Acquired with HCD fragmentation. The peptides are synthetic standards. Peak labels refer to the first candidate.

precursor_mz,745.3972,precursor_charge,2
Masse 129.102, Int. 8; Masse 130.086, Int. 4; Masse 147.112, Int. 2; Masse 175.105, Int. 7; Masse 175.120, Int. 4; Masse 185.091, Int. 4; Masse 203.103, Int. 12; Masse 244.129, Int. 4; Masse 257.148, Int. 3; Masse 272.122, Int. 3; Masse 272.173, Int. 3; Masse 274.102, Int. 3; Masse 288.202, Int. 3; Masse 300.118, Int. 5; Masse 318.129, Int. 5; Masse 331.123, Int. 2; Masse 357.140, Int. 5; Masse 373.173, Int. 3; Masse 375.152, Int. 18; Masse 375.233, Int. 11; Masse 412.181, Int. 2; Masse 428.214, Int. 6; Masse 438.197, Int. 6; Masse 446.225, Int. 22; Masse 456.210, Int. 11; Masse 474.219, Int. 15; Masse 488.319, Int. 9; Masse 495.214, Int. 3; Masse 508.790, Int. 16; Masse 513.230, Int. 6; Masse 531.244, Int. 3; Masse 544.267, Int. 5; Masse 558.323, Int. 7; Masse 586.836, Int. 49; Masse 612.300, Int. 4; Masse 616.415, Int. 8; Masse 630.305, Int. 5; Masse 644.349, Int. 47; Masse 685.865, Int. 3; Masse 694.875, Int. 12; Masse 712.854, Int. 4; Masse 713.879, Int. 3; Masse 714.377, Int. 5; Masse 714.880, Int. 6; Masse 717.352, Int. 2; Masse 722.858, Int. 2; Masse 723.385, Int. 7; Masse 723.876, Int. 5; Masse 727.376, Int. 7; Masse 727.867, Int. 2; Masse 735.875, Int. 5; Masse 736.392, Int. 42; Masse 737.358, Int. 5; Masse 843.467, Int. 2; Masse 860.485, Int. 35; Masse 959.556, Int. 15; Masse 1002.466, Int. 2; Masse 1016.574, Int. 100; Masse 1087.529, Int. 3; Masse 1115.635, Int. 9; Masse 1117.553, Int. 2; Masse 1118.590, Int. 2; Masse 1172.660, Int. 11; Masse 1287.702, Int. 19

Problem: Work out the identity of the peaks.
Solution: y9 at 1016.574, y11 2+ at 586.836, y12 2+ at 644.349, prec-H2O 2+ at 736.392, y7 at 860.485, a5 at 446.225, y12 at 1287.702, b4 at 375.152, y9 2+ at 508.790, y8 at 959.556, b5 at 474.219, y13 2+ at 694.875, b2 at 203.103, y3 at 375.233, b5-H2O at 456.210, y11 at 1172.660, y4 at 488.319, y10 at 1115.635, y5 at 616.415, a2 at 175.105, y10 2+ at 558.323, b6-H2O at 513.230, b3-H2O at 300.118, b4-H2O at 357.140, b7 at 630.305, b3 at 318.129, b2-H2O at 185.091, y1 at 175.120, b7-H2O at 612.300, DEK internal at 373.173, y13-H2O 2+ at 685.865, DGV internal at 272.122, TDG internal at 274.102, y2 at 288.202, b6 at 531.244, y7-NH3 at 843.467, b10 at 1002.466

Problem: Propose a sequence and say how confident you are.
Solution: TTDGVGVDEKLSLR, probability 99%

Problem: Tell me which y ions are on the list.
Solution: y1, y2, y3, y4, y5, y7, y8, y9, y10, y11, y12 and y13.

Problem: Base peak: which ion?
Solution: mz=1016.574; ion=y9; description=the last 9 residues (GVDEKLSLR), charge 1+